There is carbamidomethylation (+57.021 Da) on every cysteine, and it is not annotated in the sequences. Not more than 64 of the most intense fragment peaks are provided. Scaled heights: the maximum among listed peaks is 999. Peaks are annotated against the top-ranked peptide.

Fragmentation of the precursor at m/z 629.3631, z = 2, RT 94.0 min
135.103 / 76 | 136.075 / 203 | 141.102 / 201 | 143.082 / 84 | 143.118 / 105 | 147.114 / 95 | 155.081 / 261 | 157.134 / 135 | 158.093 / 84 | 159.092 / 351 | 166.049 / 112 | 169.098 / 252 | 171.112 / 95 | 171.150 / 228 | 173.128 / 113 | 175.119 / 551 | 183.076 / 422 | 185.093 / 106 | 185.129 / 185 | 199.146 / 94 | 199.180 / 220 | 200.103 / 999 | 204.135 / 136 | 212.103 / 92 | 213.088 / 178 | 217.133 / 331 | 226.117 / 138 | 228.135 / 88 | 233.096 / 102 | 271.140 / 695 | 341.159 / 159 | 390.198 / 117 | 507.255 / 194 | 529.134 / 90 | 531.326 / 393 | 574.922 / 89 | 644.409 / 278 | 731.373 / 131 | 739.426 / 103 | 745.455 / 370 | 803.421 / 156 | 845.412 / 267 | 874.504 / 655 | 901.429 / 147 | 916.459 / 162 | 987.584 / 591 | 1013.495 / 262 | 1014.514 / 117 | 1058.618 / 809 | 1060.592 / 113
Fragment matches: 200.103 b2, 1058.618 y10, 271.140 b3, 874.504 y8, 987.584 y9, 175.119 y1, 183.076 b2-17, 531.326 y5, 745.455 y7, 644.409 y6, 185.129 internal-AL, 157.134 internal-AL-28, 143.118 internal-LG-28, 171.112 internal-LG, 158.093 y1-17
Rank 1: AQALETLGSVLR (confidence 99%)
Calculated mass: 1256.7089 Da
Matched intensity: 53%
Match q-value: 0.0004
Neutral mass: 1256.712 Da
Stretches of unproven order: A1-Q2, G8-L11

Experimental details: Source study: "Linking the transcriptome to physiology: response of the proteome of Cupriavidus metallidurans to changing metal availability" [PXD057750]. The origin of the sample is Cupriavidus metallidurans CH34. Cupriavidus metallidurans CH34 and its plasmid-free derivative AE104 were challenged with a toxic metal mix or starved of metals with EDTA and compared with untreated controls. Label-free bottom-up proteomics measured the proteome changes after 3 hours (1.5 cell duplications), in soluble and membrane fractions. The sample: medium: Tris-buffered mineral salt medium with sodium gluconate. Peptides were produced with trypsin as the protease. The measurements used Orbitrap Exploris 480 as the mass spectrometer and HCD for fragmentation.